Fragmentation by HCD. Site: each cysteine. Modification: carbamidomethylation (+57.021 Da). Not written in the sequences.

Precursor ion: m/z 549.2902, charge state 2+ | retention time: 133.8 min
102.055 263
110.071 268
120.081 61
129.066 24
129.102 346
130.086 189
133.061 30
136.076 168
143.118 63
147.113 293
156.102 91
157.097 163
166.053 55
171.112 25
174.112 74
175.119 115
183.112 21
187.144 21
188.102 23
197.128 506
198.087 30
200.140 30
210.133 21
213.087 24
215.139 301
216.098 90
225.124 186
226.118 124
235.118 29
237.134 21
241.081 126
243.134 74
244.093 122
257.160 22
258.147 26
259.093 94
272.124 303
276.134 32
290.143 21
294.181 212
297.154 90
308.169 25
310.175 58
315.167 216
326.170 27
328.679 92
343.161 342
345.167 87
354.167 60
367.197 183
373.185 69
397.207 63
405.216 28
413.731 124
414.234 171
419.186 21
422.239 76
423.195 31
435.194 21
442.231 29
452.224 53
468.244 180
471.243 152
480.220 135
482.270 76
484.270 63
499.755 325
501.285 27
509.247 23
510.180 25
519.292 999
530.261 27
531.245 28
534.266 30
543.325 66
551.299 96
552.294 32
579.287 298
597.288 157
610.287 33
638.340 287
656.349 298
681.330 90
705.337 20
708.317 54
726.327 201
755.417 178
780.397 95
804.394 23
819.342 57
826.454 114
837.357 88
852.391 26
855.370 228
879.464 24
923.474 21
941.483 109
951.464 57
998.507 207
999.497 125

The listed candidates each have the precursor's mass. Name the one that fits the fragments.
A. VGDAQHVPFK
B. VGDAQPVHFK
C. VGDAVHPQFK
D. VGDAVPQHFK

The peptide is VGDAVHPQFK (C). Matched b and y ions stand at 14 for A, 14 for B, 20 for C and 17 for D.

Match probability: 99%
Labelled peaks: 147.113 y1, 294.181 y2, 422.239 y3, 519.292 y4, 656.349 y5, 328.679 y5²⁺, 755.417 y6, 826.454 y7, 413.731 y7²⁺, 941.483 y8, 471.243 y8²⁺, 998.507 y9, 499.755 y9²⁺, 157.097 b2, 272.124 b3, 343.161 b4, 442.231 b5, 579.287 b6, 804.394 b8, 951.464 b9, 130.086 y1-NH3, 405.216 y3-NH3, 501.285 y4-H2O, 923.474 y8-H2O, 129.102 a2, 315.167 a4, 414.234 a5, 143.118 AV-CO internal, 171.112 AV internal, 226.118 PQ internal, 235.118 HP internal, 237.134 VH internal, 244.093 GDA internal, 276.134 QF internal, 308.169 AVH internal, 373.185 PQF internal, 423.195 DAVH internal, 110.071 immonium H, 120.081 immonium F